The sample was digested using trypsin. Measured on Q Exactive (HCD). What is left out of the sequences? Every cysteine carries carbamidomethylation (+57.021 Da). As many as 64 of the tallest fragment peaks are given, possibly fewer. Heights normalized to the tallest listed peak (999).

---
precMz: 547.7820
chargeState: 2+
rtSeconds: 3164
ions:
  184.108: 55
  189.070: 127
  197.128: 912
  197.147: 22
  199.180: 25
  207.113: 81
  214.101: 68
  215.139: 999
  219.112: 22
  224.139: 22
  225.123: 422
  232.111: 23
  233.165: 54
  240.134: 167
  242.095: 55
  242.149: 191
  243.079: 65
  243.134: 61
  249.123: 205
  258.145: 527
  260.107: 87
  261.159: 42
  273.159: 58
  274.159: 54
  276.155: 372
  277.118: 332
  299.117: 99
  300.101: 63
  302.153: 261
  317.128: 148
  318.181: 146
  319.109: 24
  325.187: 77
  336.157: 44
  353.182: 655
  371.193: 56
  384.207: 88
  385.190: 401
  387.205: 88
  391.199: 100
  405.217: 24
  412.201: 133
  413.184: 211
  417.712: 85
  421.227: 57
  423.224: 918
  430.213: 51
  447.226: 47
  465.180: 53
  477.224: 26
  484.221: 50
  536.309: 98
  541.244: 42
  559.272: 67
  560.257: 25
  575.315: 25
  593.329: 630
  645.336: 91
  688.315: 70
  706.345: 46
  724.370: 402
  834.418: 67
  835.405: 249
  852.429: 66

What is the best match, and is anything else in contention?
ELQMGIFEK (near certain)

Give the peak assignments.
internal-MG (189.070); a2 (215.139); b2-H2O (225.123); internal-QM-CO (232.111); internal-IF-CO (233.165); internal-LQ (242.149); b2 (243.134); internal-FE-CO (249.123); y2-H2O (258.145); internal-QM (260.107); internal-IF (261.159); y2 (276.155); internal-FE (277.118); internal-MGI (302.153); internal-QMG (317.128); internal-GIF (318.181); b3-H2O (353.182); b3 (371.193); y3-H2O (405.217); y7-H2O^2+ (417.712); y3 (423.224); internal-LQMG (430.213); internal-GIFE (447.226); b4-H2O (484.221); y4 (536.309); b5-H2O (541.244); y5-H2O (575.315); y5 (593.329); y6 (724.370); y7-H2O (834.418); y7-NH3 (835.405); y7 (852.429)

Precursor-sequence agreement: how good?
Against the calculated m/z of 547.7812, the error is +1.5 ppm.